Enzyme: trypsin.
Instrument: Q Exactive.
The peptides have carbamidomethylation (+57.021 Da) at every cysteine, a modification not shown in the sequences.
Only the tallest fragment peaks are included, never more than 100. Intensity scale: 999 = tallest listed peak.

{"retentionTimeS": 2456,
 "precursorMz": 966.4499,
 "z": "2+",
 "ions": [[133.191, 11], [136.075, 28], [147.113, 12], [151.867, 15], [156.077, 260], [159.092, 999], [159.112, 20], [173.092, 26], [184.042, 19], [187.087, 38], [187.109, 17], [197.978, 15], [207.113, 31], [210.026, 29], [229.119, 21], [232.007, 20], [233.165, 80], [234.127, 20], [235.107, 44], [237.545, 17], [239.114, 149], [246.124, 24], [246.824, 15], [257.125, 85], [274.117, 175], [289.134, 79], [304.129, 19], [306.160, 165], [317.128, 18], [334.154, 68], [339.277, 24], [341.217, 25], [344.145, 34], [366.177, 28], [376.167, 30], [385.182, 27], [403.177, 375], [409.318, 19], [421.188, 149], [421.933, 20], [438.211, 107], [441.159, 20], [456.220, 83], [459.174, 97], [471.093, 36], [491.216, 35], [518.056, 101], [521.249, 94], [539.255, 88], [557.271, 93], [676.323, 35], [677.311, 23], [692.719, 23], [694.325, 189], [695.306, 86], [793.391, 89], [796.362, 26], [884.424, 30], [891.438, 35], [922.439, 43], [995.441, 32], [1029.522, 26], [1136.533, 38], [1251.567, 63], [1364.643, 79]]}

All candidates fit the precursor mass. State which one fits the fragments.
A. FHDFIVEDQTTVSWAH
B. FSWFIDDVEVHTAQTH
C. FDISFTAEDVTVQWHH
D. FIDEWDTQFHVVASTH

Option B. Per candidate, the matched b and y ions number 1 for A, 14 for B, 1 for C and 2 for D.

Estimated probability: 99%
Peak annotations: 156.08 y1, 159.09 W immonium, 173.09 int. TA, 207.11 a2, 229.12 int. ID, 235.11 b2, 239.11 y2-H2O, 246.12 int. SW-CO, 257.13 y2, 274.12 int. SW, 306.16 int. WF-CO, 334.15 int. WF, 344.15 int. IDD, 366.18 int. EVH, 385.18 y3, 403.18 b3-H2O, 421.19 b3, 438.21 y4-H2O, 456.22 y4, 459.17 int. DDVE, 491.22 int. FIDD, 539.26 y5-H2O, 557.27 y5, 676.32 y6-H2O, 694.33 y6, 793.39 y7, 796.36 b6, 922.44 y8, 1136.53 y10, 1251.57 y11, 1364.64 y12